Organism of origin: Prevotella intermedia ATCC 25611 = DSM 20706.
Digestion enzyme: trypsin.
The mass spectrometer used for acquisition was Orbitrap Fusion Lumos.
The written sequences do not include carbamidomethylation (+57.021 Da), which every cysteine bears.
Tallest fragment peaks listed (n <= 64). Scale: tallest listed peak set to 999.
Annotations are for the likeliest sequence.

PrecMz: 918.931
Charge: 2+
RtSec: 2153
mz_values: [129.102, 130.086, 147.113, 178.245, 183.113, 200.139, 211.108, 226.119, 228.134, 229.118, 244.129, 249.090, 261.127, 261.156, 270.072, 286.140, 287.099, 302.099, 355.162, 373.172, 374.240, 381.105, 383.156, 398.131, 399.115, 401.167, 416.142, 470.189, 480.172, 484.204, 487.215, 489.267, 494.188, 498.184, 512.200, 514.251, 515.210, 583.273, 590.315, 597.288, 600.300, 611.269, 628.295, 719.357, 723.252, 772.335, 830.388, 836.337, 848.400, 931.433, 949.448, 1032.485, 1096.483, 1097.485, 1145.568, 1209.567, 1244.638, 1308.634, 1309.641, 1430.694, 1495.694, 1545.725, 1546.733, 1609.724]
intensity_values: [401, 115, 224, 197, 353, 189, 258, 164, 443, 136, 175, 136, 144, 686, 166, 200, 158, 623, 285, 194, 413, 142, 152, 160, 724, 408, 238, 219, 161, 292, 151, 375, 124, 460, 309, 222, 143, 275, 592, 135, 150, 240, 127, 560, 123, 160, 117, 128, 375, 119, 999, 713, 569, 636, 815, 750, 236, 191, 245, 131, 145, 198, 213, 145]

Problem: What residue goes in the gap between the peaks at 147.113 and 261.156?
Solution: For a gap of 114.043, the match is asparagine (N), with residue mass 114.043.

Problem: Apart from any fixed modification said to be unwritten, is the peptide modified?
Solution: Yes, report deamidation on N3 and oxidation on M8.

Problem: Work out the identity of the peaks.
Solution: 147.113 y(1) +K; 261.156 y(2) +N; 374.240 y(3) +L; 489.267 y(4) +D; 590.315 y(5) +T; 719.357 y(6) +E; 848.400 y(7) +E; 949.448 y(8) +T; 1096.483 y(9) +M(+15.99); 1209.567 y(10) +L; 1308.634 y(11) +V; 1609.724 y(14) +N(+0.98)GE; 228.134 b(2) +IN; 628.295 b(6); 129.102 y(1)-H2O; 130.086 y(1)-NH3; 244.129 y(2)-NH3; 830.388 y(7)-H2O; 931.433 y(8)-H2O; 1032.485 y(9)-CH4SO; 1145.568 y(10)-CH4SO; 1244.638 y(11)-CH4SO; 1430.694 y(13)-CH4SO; 1545.725 y(14)-CH4SO; 211.108 b(2)-NH3; 383.156 b(4)-NH3; 512.200 b(5)-NH3; 611.269 b(6)-NH3; 200.139 a(2); 600.300 a(6); 229.118 internal EV; 249.090 internal M(+15.99)T; 261.127 internal LM(+15.99); 286.140 internal GEV; 287.099 internal NN(+0.98)G; 302.099 internal N(+0.98)GE; 401.167 internal N(+0.98)GEV; 416.142 internal NN(+0.98)GE; 1097.485 y(9) 13C; 1309.641 y(11) 13C; 1546.733 y(14)-CH4SO 13C

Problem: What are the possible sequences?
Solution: INN(+0.98)GEVLM(+15.99)TEETDLNK
Confidence in the match: 85%